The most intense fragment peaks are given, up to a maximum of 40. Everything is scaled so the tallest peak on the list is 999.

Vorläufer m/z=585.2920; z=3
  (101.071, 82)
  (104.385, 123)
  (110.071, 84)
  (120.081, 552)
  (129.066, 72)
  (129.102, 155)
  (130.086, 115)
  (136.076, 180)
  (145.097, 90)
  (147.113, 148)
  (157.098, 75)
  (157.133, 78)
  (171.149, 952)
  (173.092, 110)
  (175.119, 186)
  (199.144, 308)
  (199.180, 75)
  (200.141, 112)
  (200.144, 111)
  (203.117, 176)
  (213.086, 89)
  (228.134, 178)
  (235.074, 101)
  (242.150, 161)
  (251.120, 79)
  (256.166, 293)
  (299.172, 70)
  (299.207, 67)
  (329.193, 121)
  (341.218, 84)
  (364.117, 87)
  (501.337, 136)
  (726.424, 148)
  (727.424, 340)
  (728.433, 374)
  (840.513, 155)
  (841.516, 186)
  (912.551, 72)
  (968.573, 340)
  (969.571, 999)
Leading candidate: M[Oxidation]SEASASSGTTNLGALLK - 60%
Fragment matches: y1-H2O at 129.10, y1-NH3 at 130.09, y1 at 147.11, b2 at 235.07, internal LGA at 242.15, y6-NH3^2 at 299.21, b3 at 364.12, y5 at 501.34, y9-H2O at 912.55, y10-H2O at 969.57

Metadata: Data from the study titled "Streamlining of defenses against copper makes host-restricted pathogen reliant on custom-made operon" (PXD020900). Species of origin: Bordetella bronchiseptica. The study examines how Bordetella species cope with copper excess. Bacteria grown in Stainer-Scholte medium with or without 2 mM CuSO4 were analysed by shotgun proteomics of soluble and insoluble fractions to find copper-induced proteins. Recorded for this sample: material: cells; medium: Stainer-Scholte medium. Digestion enzyme: trypsin. Spectrometer: Q Exactive.